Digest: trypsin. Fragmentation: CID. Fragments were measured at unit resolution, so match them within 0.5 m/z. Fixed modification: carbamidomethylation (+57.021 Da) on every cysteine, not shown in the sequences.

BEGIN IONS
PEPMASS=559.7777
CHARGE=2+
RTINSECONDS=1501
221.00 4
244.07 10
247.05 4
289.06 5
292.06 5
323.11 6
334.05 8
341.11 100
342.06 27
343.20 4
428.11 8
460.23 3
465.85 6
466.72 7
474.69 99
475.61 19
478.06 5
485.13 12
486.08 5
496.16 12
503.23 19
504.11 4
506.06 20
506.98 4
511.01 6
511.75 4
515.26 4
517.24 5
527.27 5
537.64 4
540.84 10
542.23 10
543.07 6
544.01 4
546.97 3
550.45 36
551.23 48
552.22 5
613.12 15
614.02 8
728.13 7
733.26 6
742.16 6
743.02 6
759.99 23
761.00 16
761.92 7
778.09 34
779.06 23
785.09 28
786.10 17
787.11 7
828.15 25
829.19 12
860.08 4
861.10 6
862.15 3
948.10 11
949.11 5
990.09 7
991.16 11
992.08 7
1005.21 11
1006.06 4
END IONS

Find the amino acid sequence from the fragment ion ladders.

In neutral form, the 2+ precursor at m/z 559.7777 has a mass of 1117.541 Da.

For the y series, read from the C-terminus and start from water plus a proton (19.018):
y2 244.07: +225.05 = tentatively K/Q + P, order unknown
y3 341.11: +97.04 = P
y4 428.11: +87.00 = S
y5 485.13: +57.02 = G
y6 613.12: +127.99 = K/Q
y7 728.13: +115.01 = D
y8 785.09: +56.96 = G
y9 948.10: +163.01 = Y
y10 1005.21: +57.11 = G
Mass difference, last y ion to MH+: 113.34 = L/I

b ladder (N-terminus first), start = proton (1.007):
b ion 334.05: +333.04 = tentatively F + W, or M(+15.99) + W, order unknown
b ion 506.06: +172.01 = tentatively A + T, or D + G, order unknown
b ion 778.09: +272.03 = a gap (residues unknown)
Last b ion to whole peptide (MH+, less water): 322.45 = a gap (residues unknown)

Sequence with mass gaps: LGYGD(K/Q)GSP[gap 225.05]. L is written for L/I.

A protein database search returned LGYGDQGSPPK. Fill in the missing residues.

The gap of 225.05 is PK, calculated 225.148.
Total: 1117.540 Da calculated, 1117.541 Da from the precursor.

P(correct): 99%
Fragment ions: y2 = 244.07 | y3 = 341.11 | y4 = 428.11 | y5 = 485.13 | y6 = 613.12 | y7 = 728.13 | y8 = 785.09 | y9 = 948.10 | y9²⁺ = 474.69 | y10 = 1005.21 | y10²⁺ = 503.23 | b3 = 334.05 | b5 = 506.06 | b8 = 778.09 | y3-H2O = 323.11 | b8-H2O = 759.99 | a5 = 478.06 | precursor-H2O²⁺ = 550.45 | y5+i = 486.08 | b5+i = 506.98 | y8+i = 786.10 | y9+i = 949.11 | y10+i = 1006.06